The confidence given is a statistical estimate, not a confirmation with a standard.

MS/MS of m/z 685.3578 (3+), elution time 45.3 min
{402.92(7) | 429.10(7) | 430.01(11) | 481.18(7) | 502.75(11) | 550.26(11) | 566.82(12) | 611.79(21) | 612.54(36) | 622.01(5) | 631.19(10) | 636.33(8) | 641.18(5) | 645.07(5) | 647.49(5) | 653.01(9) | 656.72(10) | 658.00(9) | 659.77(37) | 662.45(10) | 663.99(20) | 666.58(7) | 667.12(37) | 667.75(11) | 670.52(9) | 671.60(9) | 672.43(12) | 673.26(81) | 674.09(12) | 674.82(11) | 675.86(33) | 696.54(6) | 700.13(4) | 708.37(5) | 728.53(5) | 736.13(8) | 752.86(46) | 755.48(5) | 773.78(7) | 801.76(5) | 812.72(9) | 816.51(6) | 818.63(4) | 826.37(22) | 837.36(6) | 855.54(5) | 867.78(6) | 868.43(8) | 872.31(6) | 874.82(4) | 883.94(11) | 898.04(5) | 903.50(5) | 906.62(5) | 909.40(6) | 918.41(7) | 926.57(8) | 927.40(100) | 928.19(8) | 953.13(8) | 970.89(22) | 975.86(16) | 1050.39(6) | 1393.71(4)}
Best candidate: LSSDFWGEKPNLSYIIGK
Confidence in the match: 0.99
Mods: none | Theoretical neutral mass: 2053.0520 Da | Precursor error: -0.2 ppm | Explained intensity: 37% | Bond coverage: 9 of 17 | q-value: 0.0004 | Source protein: Complement C3 (C3, P01024) | Position in protein: 1607-1624 | Observed mass: 2053.052 Da | Termini: one end was not made by the enzyme
What each peak is: 927.40: y16++; 752.86: y13++; 659.77: y12++; 826.37: y14++; 970.89: y17++; 566.82: y10++; 502.75: y9++; 883.94: y15++; 550.26: b5; 662.45: y6-H2O; 631.19: b11++ or y11++; 812.72: b14++; 736.13: b6; 1050.39: b9; 708.37: a6

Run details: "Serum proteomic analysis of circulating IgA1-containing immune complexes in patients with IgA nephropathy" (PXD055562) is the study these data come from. Origin (species): Homo sapiens. The sample was digested using trypsin. What were the spectra measured on? LTQ Orbitrap Velos. Low-resolution MS/MS; allow 0.5 m/z on fragment masses.